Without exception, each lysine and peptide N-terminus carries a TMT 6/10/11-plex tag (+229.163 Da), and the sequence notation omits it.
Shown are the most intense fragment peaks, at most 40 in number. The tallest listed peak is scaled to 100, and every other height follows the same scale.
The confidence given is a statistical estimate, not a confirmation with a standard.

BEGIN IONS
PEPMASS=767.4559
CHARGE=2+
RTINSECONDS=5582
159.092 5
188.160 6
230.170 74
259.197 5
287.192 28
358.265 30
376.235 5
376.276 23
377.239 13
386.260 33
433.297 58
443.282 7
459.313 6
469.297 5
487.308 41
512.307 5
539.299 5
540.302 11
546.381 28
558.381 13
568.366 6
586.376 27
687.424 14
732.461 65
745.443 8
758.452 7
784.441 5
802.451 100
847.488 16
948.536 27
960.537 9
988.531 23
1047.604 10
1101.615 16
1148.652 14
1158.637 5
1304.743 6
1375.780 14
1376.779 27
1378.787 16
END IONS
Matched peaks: 159.092 Imm-W, 230.170 whole tag, 259.197 a1, 287.192 b1, 358.265 a2, 376.276 y1, 386.260 b2, 433.297 y2, 459.313 a3, 469.297 b3-H2O, 487.308 b3, 546.381 y3, 558.381 a4, 568.366 b4-H2O, 586.376 b4, 687.424 b5, 732.461 y4, 758.452 p-H2O++, 784.441 b6-H2O, 802.451 b6, 847.488 y5, 948.536 y6, 960.537 a7, 988.531 b7, 1047.604 y7, 1101.615 b8, 1148.652 y8, 1158.637 b9
Best candidate: GVTVTDWLGK, probability 0.99
Elemental formula: C65[13C]8H118N14[15N]2O19
Monoisotopic mass: 1532.8968 Da
Explained intensity: 85%
Backbone bonds with an ion: 9 of 9
Neutral mass: 1532.897 Da

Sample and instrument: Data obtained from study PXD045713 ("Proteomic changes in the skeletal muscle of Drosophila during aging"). Biological source: Drosophila melanogaster. Sample details: run type: fraction series; strain: w1118; material: thorax (skeletal muscle), male; mixed conditions: age 1 week and 8 weeks; fraction: 6. Digestion protease: trypsin. The measurements used Orbitrap Fusion as the mass spectrometer and HCD for fragmentation.